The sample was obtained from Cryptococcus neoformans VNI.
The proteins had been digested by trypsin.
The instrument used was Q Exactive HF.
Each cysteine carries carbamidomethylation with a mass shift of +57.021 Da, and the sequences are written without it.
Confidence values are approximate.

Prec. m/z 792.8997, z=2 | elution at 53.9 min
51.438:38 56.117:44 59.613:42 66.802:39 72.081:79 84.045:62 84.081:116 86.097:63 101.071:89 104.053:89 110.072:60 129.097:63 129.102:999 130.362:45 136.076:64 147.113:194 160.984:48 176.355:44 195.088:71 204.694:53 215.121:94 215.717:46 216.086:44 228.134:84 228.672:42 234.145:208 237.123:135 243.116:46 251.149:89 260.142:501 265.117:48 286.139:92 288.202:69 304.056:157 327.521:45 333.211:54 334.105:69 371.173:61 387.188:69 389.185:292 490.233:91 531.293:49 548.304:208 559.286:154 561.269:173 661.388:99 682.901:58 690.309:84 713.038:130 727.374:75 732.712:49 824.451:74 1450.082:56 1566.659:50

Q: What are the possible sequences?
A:
1. MKETAEAYLGGTVSK: 0.99

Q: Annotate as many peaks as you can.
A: 147.113 y1, 234.145 y2, 333.211 y3, 548.304 y6, 661.388 y7, 824.451 y8, 727.374 y14²⁺, 260.142 b2, 389.185 b3, 490.233 b4, 561.269 b5, 690.309 b6, 129.102 y1-H2O, 243.116 b2-NH3, 371.173 b3-H2O, 228.134 int. LGG, 72.081 imm(V), 84.045 imm(E-H2O), 84.081 imm(K-NH3), 86.097 imm(L/I), 104.053 imm(M), 136.076 imm(Y)

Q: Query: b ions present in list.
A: b2, b3, b4, b5 and b6.

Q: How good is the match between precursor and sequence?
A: m/z calculated: 792.9005. Resulting error: -1.0 ppm.